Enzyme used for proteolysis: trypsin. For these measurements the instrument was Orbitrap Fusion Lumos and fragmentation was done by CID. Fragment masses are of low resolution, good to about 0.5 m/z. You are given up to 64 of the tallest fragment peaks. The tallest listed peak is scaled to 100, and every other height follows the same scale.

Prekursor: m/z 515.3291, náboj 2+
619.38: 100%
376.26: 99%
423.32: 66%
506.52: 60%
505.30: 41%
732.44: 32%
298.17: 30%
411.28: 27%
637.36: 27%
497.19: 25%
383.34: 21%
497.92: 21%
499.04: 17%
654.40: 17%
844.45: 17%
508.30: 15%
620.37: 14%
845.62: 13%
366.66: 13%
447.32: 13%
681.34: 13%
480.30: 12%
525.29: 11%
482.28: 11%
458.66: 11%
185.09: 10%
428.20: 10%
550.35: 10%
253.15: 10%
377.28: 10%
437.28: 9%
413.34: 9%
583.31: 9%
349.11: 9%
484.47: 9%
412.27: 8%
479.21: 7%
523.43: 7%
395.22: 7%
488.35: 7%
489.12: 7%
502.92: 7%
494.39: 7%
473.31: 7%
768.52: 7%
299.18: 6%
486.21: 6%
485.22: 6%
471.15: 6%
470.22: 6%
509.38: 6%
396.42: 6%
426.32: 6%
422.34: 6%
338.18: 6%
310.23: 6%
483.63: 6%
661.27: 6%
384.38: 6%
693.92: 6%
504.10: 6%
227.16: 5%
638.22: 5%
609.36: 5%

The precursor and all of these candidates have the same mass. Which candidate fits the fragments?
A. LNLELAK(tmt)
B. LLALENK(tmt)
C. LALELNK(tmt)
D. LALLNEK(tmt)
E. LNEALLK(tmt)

D, namely LALLNEK(tmt).

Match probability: 99%
Identified fragments: b2 185.09, b3 298.17, y4++ 366.66, y1 376.26, y1 iso1 377.28, b4 411.28, b4 iso1 412.27, y5++ 423.32, y2-NH3 488.35, y2 505.30, parent-H2O++ 506.52, b5-NH3 508.30, b5-NH3 iso1 509.38, b5 525.29, y3 619.38, y3 iso1 620.37, b6-NH3 637.36, b6-NH3 iso1 638.22, b6 654.40, y4 732.44